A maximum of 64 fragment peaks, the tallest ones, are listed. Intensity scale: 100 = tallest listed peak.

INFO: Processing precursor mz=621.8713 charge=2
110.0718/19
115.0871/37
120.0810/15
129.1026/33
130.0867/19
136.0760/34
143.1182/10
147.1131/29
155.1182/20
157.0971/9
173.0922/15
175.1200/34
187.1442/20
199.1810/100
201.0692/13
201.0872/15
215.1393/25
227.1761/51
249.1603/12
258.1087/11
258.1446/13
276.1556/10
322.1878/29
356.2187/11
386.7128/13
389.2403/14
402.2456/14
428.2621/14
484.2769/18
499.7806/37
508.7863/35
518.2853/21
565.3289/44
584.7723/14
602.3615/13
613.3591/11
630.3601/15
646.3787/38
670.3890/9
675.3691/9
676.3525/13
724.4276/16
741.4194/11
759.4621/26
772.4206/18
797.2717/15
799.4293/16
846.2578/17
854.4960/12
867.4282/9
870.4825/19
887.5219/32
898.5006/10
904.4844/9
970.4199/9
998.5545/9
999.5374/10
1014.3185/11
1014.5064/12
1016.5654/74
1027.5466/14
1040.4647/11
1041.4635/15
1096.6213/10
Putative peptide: LLEQIKELEK (prob. 99%)
PTMs: none
Monoisotopic mass: 1241.7231 Da
Error: +4.0 ppm
Bonds covered: 9 of 9
Protein's organism: Homo sapiens
Order not shown by the fragments: none
Ions assigned: 147.1131 [y1] | 276.1556 [y2] | 389.2403 [y3] | 518.2853 [y4] | 646.3787 [y5] | 759.4621 [y6] | 887.5219 [y7] | 1016.5654 [y8] | 508.7863 [y8++] | 565.3289 [y9++] | 227.1761 [b2] | 356.2187 [b3] | 484.2769 [b4] | 854.4960 [b7] | 1096.6213 [b9] | 129.1026 [y1-H2O] | 130.0867 [y1-NH3] | 258.1446 [y2-H2O] | 998.5545 [y8-H2O] | 999.5374 [y8-NH3] | 499.7806 [y8-H2O++] | 199.1810 [a2] | 613.3591 [precursor-NH3++] | 258.1087 [internal EQ]

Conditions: Species sampled: Homo sapiens. Fragmentation = HCD.